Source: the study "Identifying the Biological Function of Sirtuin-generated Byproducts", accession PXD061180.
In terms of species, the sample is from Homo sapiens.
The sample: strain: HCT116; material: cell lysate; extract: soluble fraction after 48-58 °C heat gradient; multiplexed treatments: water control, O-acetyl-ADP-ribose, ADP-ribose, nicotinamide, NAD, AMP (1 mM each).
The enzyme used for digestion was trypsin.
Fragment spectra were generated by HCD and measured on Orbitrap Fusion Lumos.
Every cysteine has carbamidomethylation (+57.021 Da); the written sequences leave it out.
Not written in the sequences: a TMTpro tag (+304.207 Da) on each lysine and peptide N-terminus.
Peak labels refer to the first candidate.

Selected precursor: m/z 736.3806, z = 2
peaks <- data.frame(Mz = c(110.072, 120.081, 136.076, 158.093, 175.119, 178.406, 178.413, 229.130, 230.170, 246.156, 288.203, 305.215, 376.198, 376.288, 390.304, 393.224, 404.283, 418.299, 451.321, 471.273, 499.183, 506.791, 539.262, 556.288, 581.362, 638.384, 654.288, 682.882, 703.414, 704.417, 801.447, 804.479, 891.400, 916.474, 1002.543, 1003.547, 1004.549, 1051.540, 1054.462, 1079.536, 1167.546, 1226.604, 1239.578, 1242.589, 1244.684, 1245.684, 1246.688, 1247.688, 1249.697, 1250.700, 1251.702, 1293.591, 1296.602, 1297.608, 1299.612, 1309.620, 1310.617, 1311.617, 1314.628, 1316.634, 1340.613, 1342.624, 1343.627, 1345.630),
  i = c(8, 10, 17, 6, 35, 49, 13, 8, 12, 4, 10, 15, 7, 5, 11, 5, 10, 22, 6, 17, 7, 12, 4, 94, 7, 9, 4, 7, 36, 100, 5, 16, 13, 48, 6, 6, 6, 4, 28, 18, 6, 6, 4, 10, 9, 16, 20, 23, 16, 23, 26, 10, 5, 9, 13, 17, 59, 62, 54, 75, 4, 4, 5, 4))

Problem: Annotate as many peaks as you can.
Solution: 120.081 immonium F; 136.076 immonium Y; 158.093 y1-NH3; 175.119 y1; 229.130 y2-NH3; 246.156 y2; 305.215 whole tag; 376.198 y3-NH3; 390.304 a1; 393.224 y3; 418.299 b1; 499.183 internal-YGYD; 539.262 y4-NH3; 556.288 y4; 581.362 b2; 638.384 b3; 654.288 y5-NH3; 801.447 b4; 891.400 y7; 916.474 b5; 1051.540 a6; 1054.462 y8; 1079.536 b6; 1226.604 b7

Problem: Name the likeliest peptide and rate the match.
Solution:
1) LYGYDYFAR, 99%

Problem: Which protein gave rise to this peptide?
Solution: Serine hydrolase BPHL (BPHL, Q86WA6), residues 196 to 204.

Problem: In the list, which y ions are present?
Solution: y1, y2, y3, y4, y7 and y8.